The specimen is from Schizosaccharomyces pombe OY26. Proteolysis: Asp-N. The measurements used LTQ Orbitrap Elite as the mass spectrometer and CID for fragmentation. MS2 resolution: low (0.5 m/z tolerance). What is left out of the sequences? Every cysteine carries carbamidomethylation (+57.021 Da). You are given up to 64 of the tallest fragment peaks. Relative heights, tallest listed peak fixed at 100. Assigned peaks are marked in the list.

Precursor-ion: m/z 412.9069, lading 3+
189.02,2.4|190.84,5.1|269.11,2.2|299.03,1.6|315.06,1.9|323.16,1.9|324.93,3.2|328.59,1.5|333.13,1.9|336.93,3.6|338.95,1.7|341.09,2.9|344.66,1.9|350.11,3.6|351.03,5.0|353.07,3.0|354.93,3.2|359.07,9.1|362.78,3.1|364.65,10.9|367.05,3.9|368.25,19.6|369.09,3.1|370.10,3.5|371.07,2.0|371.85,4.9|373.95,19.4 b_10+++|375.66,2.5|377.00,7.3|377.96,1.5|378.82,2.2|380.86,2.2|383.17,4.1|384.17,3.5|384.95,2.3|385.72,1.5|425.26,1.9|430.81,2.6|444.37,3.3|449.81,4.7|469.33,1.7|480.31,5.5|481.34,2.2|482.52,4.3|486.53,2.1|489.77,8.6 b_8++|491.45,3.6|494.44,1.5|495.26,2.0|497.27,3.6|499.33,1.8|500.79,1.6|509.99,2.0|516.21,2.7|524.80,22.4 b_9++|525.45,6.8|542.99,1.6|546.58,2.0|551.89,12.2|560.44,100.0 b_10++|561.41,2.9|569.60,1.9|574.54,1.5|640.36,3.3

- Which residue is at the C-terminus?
  Valine [V].

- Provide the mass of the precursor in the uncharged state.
  It comes to 1235.699 Da, via (m/z − 1.00728) × 3.

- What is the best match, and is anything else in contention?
  - DKHVKQLQAAV, 99%

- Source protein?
  Uncharacterized protein C458.02c (SPAC458.02c, Q9P3W6), residues 110 to 120.

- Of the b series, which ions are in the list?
  b8, b9 and b10.

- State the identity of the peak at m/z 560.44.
  The peak at m/z 560.44 comes from b_10++, that is, the first 10 residues (DKHVKQLQAA), charge 2+.